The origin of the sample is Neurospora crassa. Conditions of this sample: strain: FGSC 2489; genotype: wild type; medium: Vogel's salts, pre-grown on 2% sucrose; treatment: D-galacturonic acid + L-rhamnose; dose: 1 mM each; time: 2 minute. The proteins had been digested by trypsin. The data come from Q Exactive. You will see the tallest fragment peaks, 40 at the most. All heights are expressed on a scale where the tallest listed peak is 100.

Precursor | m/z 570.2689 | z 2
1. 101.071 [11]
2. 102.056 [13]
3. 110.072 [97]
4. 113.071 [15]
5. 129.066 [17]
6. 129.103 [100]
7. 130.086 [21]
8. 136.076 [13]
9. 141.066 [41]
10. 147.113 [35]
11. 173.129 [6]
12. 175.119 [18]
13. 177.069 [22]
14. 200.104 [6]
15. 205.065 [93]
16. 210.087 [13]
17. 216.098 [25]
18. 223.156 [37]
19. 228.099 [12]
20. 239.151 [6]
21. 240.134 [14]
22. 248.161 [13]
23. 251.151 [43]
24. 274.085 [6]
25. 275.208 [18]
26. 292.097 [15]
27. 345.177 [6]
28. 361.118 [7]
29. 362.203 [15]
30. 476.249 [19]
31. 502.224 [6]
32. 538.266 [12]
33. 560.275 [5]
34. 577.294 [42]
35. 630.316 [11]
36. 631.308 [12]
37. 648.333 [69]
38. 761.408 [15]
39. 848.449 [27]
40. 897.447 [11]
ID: M[+15.9949]GSSIATNNTK, high, 99%
Molecular formula: C44H78N14O19S
Precursor mass error: -4.9 ppm
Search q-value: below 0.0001
Protein: GTP-binding protein ypt1 (ypt-1, P33723)
Taxon: Neurospora crassa
Measured neutral mass: 1138.523 Da
Stretches of unproven order: M1-G2, S4-I5
Fragment ions: {"147.113": "y1", "248.161": "y2", "362.203": "y3", "476.249": "y4", "577.294": "y5", "648.333": "y6", "848.449": "y8", "205.065": "b2", "292.097": "b3", "129.103": "y1-H2O", "130.086": "y1-NH3", "345.177": "y3-NH3", "630.316": "y6-H2O", "631.308": "y6-NH3", "141.066": "b2-CH4SO", "228.099": "b3-CH4SO", "274.085": "b3-H2O", "361.118": "b4-H2O", "177.069": "a2", "216.098": "int. TN"}